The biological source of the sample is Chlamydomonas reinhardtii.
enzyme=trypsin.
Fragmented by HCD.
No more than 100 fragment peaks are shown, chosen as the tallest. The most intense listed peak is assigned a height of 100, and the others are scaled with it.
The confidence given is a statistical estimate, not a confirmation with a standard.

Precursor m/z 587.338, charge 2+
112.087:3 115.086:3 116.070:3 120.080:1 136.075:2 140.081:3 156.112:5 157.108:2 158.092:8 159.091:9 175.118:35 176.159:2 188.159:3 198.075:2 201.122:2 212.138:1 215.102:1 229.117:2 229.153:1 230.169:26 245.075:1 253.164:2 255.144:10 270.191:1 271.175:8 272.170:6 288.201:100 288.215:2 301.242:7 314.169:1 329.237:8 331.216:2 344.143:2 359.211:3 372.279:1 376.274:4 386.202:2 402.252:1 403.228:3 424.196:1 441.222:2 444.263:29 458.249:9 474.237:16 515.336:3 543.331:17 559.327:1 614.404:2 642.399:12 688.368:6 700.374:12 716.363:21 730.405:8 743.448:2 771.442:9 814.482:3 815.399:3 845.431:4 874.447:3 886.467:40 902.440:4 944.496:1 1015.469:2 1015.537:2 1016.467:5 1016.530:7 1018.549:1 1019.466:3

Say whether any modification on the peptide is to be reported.
The answer is yes: a TMT 6/10/11-plex tag on the N-terminus.

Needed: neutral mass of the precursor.
The calculation (m/z − 1.00728) × 2 returns 1172.661 Da.

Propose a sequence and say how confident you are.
{"[TMT6plex]-VDVVEDIR": "firm"}

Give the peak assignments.
288.201 → y2
886.467 → b6
175.118 → y1
444.263 → b2
230.169 → cleaved tag
543.331 → b3
642.399 → b4
771.442 → b5
730.405 → y6
271.175 → y2-17
158.092 → y1-17
329.237 → b1
301.242 → a1
845.431 → y7
112.087 → immonium R-17
515.336 → a3
403.228 → y3
201.122 → int. VE-28
229.117 → int. VE
743.448 → a5
344.143 → int. VED
157.108 → y1-18
614.404 → a4
386.202 → y3-17
215.102 → int. DV
270.191 → y2-18
245.075 → int. ED
314.169 → int. DVV
Probable second peptide in the scan: [TMT6plex]-EDLEWPR [z=2] - y2 272.170, y3 458.249, b2 474.237, y5 700.374, b4 716.363, y6 815.399, b5 902.440